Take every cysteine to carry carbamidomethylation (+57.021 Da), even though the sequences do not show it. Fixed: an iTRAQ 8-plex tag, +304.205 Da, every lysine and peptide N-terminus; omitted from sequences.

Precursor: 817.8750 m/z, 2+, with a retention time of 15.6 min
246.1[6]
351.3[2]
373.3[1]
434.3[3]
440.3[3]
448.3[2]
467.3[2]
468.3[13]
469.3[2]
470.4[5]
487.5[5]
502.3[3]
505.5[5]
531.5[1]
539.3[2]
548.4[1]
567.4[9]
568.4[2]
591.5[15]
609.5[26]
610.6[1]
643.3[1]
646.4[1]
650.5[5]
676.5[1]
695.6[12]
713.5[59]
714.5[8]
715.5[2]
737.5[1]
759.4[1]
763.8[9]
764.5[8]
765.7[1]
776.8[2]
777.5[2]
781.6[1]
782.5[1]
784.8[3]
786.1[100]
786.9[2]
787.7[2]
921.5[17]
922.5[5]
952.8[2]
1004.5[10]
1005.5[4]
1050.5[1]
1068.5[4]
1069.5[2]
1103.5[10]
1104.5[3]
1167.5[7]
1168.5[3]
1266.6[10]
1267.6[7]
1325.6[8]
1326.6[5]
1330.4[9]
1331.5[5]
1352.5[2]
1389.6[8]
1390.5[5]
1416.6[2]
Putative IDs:
#1 YVM(ox)PSCESDAR, probability 90%
Theoretical neutral mass: 1633.7383 Da
Intensity explained: 20%
Bond coverage: 5 of 10
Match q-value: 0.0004
From protein: SPARC-related modular calcium binding protein 1 (Smoc1, Q6IE50)
Observed mass: 1633.735 Da
Stretches of unproven order: P4-E7, S8-D9, A10-R11
Peak labels: 246.1 y2, 440.3 a1, 448.3 y4, 468.3 b1, 469.3 b1+i, 539.3 a2, 567.4 b2, 568.4 b2+i, 921.5 y8, 922.5 y8+i, 1068.5 y9, 1069.5 y9+i, 1167.5 y10, 1168.5 y10+i, 1389.6 b9, 1390.5 b9+i

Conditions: The analysed material came from Rattus rattus. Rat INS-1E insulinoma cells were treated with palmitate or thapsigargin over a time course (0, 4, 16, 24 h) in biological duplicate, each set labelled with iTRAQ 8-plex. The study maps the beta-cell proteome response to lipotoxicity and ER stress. Conditions of this sample: material: INS-1E insulinoma cells; strain: INS-1E. Protease for the digest: trypsin. For these measurements the instrument was LTQ Orbitrap Velos and fragmentation was done by CID. Expect fragment mass errors of up to 0.5 m/z.